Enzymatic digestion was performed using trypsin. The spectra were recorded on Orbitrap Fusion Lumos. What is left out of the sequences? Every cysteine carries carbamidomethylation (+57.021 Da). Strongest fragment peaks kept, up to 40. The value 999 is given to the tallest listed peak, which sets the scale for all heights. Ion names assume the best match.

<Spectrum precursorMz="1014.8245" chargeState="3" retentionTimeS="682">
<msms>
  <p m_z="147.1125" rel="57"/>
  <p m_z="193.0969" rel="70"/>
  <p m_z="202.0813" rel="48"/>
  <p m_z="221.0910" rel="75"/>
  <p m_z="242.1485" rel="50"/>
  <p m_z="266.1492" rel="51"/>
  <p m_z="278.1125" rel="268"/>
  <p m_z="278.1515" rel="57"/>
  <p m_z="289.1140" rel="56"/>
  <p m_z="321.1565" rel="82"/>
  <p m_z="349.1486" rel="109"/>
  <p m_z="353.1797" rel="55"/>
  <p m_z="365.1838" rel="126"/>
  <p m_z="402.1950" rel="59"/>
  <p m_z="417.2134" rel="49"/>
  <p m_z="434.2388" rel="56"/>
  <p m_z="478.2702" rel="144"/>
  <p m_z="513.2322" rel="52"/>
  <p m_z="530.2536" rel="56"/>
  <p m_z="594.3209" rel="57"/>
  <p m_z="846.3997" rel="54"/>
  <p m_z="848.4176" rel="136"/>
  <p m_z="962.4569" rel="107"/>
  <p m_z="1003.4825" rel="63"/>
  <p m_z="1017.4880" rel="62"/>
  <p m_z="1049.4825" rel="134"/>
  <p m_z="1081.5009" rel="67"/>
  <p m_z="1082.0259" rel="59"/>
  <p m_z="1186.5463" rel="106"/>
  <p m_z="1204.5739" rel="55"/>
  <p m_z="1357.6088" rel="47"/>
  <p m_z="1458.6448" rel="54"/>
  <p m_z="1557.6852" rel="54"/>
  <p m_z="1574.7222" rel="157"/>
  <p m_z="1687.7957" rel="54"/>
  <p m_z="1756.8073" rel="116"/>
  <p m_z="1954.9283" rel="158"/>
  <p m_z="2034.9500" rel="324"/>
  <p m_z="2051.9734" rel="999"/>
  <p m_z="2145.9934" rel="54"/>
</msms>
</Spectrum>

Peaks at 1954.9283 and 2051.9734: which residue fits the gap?
The step is 97.0451; proline (P) has residue mass 97.0528 and matches it.

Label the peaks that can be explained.
147.1125 y1+ +K | 278.1515 y2+ +M | 365.1838 y3+ +S | 478.2702 y4+ +L | 848.4176 y8+ | 962.4569 y9+ +N | 1049.4825 y10+ +S | 1186.5463 y11+ +H | 1357.6088 y13+ +GN | 1458.6448 y14+ +T | 1954.9283 y19+ | 2051.9734 y20+ +P | 221.0910 b2+ +GY | 278.1125 b3+ +G | 349.1486 b4+ +A | 2034.9500 y20-NH3+ | 1017.4880 y20-H2O++ | 846.3997 b9-NH3+ | 193.0969 a2+ | 321.1565 a4+ | 202.0813 internal-SN | 242.1485 internal-LQ | 266.1492 internal-PPA | 289.1140 internal-SSN | 353.1797 internal-PPAS | 402.1950 internal-LSSN | 594.3209 internal-PPASLQ

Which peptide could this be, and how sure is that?
  GYGALSSNLQPPASLQTGNHSNGPTDLSMK: 0.99

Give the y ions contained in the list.
y1, y2, y3, y4, y8, y9, y10, y11, y13, y14, y19 and y20.

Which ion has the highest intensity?
The signal at m/z 2051.9734 corresponds to y20+, namely the last 20 residues (PPASLQTGNHSNGPTDLSMK), charge 1+.

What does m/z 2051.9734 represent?
The signal at m/z 2051.9734 corresponds to y20+, namely the last 20 residues (PPASLQTGNHSNGPTDLSMK), charge 1+.